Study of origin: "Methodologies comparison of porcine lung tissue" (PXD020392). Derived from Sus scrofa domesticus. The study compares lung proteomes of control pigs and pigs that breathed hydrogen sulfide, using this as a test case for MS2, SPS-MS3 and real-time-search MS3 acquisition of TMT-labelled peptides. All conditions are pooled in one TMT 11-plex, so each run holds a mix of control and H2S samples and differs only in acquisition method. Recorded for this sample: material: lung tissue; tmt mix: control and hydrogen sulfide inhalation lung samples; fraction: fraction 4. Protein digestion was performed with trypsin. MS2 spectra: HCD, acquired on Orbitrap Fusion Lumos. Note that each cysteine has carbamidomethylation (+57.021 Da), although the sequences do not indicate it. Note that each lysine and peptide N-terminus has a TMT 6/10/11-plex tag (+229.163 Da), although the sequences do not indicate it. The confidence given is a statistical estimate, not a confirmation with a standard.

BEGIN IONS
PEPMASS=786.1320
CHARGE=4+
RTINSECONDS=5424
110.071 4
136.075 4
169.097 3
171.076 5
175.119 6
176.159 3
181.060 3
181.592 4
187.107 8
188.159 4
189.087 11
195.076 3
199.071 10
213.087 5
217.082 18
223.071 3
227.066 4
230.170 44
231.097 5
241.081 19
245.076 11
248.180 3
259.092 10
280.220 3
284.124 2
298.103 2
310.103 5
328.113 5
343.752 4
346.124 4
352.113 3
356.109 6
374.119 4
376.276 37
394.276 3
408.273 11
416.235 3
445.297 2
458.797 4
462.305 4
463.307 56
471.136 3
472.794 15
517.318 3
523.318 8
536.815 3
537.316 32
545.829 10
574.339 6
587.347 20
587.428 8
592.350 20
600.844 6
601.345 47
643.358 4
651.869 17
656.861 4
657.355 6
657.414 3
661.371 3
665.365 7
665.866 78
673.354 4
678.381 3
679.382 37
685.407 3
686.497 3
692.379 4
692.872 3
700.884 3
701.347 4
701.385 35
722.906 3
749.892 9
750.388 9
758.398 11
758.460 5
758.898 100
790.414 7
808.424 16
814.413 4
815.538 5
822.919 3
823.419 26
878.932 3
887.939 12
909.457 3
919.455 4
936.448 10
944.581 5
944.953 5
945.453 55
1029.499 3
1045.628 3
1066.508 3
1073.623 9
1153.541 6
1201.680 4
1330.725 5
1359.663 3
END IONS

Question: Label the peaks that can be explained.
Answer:
  376.276 y1 +K
  463.307 y2 +S
  592.350 y3 +E
  679.382 y4 +S
  808.424 y5 +E
  1066.508 y7 +EE
  1153.541 y8 +S
  587.428 b1 +K
  686.497 b2 +V
  343.752 b2 2+
  815.538 b3 +E
  408.273 b3 2+
  944.581 b4 +E
  472.794 b4 2+
  1073.623 b5 +E
  537.316 b5 2+
  1201.680 b6 +Q
  601.345 b6 2+
  1330.725 b7 +E
  665.866 b7 2+
  701.385 b8 2+ +A
  758.898 b9 2+ +D
  823.419 b10 2+ +E
  887.939 b11 2+ +E
  945.453 b12 2+ +D
  445.297 y2-H2O
  574.339 y3-H2O
  661.371 y4-H2O
  790.414 y5-H2O
  919.455 y6-H2O
  656.861 b7-H2O 2+
  657.355 b7-NH3 2+
  692.379 b8-H2O 2+
  692.872 b8-NH3 2+
  749.892 b9-H2O 2+
  750.388 b9-NH3 2+
  814.413 b10-H2O 2+
  878.932 b11-H2O 2+
  936.448 b12-H2O 2+
  1029.499 b14-H2O 2+
  1045.628 a5
  169.097 internal-VS-H2O
  187.107 internal-VS
  189.087 internal-SE-CO
  199.071 internal-SE-H2O
  217.082 internal-SE
  227.066 internal-DE-H2O
  231.097 internal-EE-CO
  241.081 internal-EE-H2O
  245.076 internal-DE
  259.092 internal-EE
  328.113 internal-SEE-H2O
  346.124 internal-SEE
  356.109 internal-DEE-H2O
  374.119 internal-DEE
  230.170 intact tag

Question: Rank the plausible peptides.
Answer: {"KVEEEQEADEEDVSEEESESK": "99%"}